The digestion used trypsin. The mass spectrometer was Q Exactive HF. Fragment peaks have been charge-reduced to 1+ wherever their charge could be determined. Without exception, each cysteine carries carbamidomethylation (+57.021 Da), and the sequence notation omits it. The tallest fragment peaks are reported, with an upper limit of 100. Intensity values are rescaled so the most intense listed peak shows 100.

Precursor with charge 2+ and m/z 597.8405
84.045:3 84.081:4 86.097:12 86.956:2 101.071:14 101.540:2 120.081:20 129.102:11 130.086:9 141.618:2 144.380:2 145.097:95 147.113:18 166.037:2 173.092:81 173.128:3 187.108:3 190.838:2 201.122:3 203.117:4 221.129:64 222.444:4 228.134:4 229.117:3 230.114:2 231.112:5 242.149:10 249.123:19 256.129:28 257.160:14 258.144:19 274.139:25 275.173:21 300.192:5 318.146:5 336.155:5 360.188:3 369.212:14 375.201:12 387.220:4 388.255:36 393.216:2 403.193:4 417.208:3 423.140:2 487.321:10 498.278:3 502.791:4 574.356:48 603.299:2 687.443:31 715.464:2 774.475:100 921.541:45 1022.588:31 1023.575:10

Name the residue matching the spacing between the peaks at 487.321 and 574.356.
The spacing of 87.035 matches serine (S), whose residue mass is 87.032.

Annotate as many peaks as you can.
* 147.11 = y1 +K
* 275.17 = y2 +Q
* 388.26 = y3 +L
* 487.32 = y4 +V
* 574.36 = y5 +S
* 687.44 = y6 +I
* 774.48 = y7 +S
* 921.54 = y8 +F
* 1022.59 = y9 +T
* 173.09 = b2 +TA
* 274.14 = b3 +T
* 129.10 = y1-H2O
* 130.09 = y1-NH3
* 257.16 = y2-H2O
* 258.14 = y2-NH3
* 502.79 = y9-H2O(2+)
* 256.13 = b3-H2O
* 403.19 = b4-H2O
* 145.10 = a2
* 173.13 = internal-SI-CO
* 187.11 = internal-SV
* 201.12 = internal-SI
* 221.13 = internal-TF-CO
* 231.11 = internal-TF-H2O
* 242.15 = internal-LQ
* 249.12 = internal-TF
* 300.19 = internal-ISV
* 318.15 = internal-TFS-H2O
* 336.16 = internal-TFS
* 84.05 = imm. Q-NH3
* 84.08 = imm. K-NH3
* 86.10 = imm. L/I
* 101.07 = imm. Q
* 120.08 = imm. F

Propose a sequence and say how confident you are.
1. TATFSISVLQK - confident

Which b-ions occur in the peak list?
b2 and b3.

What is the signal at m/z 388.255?
At m/z 388.255 the ion is y3, which denotes the last 3 residues (LQK), charge 1+.